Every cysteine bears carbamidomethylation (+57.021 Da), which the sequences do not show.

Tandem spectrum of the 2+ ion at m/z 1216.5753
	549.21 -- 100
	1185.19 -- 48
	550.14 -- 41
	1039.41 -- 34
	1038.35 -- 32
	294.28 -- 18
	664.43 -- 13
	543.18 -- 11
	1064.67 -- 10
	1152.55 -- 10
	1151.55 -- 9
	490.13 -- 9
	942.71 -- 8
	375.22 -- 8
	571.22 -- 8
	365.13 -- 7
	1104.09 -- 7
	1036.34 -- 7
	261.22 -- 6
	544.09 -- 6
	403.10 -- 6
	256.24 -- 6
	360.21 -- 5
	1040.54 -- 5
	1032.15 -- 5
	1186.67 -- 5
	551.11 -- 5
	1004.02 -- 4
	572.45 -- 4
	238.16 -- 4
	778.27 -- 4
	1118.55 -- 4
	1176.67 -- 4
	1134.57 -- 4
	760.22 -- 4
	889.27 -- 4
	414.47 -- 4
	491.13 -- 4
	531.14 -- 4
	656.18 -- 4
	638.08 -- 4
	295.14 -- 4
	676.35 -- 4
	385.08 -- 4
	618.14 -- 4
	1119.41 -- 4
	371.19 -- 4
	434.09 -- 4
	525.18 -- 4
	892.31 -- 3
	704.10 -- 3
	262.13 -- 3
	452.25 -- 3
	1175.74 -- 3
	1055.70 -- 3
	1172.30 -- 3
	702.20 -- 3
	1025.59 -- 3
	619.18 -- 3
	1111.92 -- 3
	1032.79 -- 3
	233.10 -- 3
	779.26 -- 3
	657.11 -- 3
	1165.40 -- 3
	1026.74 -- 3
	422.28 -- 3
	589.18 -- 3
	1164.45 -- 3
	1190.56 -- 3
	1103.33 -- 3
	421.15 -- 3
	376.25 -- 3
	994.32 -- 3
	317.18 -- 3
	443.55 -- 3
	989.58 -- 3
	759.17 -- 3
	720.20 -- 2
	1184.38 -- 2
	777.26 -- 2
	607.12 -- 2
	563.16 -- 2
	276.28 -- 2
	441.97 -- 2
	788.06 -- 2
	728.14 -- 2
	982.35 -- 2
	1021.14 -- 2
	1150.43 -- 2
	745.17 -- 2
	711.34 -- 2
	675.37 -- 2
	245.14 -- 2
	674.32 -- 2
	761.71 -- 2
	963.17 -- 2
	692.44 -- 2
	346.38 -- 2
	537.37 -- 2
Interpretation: TGFGPM[+15.9949]LGGFHYLPYNDPSAFK
Conf.: very strong, 99%
Modifications: oxidation on M6; Mass error: +2.2 ppm; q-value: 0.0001; Protein: Acetylornithine aminotransferase (argD, P36839); Measured neutral mass: 2431.136 Da
What each peak is:
m/z 294.28: y2 +FK
m/z 365.13: y3 +A
m/z 452.25: y4 +S
m/z 549.21: y5 +P
m/z 664.43: y6 +D
m/z 778.27: y7 +N
m/z 1038.35: y9 +PY
m/z 1151.55: y10 +L
m/z 607.12: b6
m/z 720.20: b7 +L
m/z 777.26: b8 +G
m/z 1118.55: b11 +GFH
m/z 942.71: b17²⁺
m/z 589.18: b6-H2O
m/z 702.20: b7-H2O
m/z 550.14: y5 13C
m/z 1119.41: b11 13C

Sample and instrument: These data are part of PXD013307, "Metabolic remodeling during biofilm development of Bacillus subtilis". This one is from Bacillus subtilis subsp. subtilis NCIB 3610 = ATCC 6051 = DSM 10. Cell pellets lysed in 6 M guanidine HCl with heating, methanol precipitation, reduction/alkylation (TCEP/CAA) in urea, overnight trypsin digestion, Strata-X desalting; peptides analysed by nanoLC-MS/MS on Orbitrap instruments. Conditions of this sample: strain: NCIB 3610; material: pellicle biofilm cells; time: 28 h. Protease used: trypsin. For these spectra the fragmentation method was HCD. Fragments were measured at unit resolution, so match them within 0.5 m/z.